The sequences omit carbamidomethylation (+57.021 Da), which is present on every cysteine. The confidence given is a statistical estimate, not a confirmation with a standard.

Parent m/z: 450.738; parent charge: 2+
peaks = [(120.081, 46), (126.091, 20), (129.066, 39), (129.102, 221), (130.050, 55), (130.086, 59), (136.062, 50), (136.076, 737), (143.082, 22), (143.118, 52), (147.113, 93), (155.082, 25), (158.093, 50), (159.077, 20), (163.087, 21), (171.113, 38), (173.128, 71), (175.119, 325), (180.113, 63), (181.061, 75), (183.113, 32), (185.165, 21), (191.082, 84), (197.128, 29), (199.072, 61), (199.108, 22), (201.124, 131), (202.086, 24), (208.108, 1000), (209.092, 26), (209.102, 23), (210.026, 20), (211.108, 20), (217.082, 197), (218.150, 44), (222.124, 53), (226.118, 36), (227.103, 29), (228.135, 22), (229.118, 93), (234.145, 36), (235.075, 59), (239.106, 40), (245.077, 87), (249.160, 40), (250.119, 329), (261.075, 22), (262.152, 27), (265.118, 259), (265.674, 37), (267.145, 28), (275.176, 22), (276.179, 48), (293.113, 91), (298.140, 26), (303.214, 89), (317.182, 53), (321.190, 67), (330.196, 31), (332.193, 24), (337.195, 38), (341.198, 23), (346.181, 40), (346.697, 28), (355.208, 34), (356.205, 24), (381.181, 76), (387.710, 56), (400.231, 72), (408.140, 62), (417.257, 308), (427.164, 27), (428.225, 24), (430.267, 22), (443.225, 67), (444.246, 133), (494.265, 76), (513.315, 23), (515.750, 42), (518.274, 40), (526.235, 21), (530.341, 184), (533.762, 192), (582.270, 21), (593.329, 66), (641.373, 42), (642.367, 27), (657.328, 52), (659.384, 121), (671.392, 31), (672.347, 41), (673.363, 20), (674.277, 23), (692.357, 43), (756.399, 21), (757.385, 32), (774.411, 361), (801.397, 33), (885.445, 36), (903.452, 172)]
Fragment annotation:
| m/z | ion |
|---|---|
| 129.10 | y1-H2O |
| 130.09 | y1-NH3 |
| 147.11 | y1 |
| 201.12 | a2 |
| 211.11 | b2-H2O |
| 218.15 | y2 |
| 229.12 | b2 |
| 444.25 | y4 |
| 801.40 | y7 |
Candidate: VEVEPEAK
Probability: 80%

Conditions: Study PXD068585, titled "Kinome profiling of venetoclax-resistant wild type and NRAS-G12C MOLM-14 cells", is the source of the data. The sample under study is from Homo sapiens. Conditions of this sample: strain: MOLM-14; material: cells; genotype: NRAS G12C; extract: multiplexed kinase inhibitor bead enrichment. The peptides come from proteins digested with trypsin. Peptides were fragmented with HCD and the spectra were recorded on Q Exactive HF.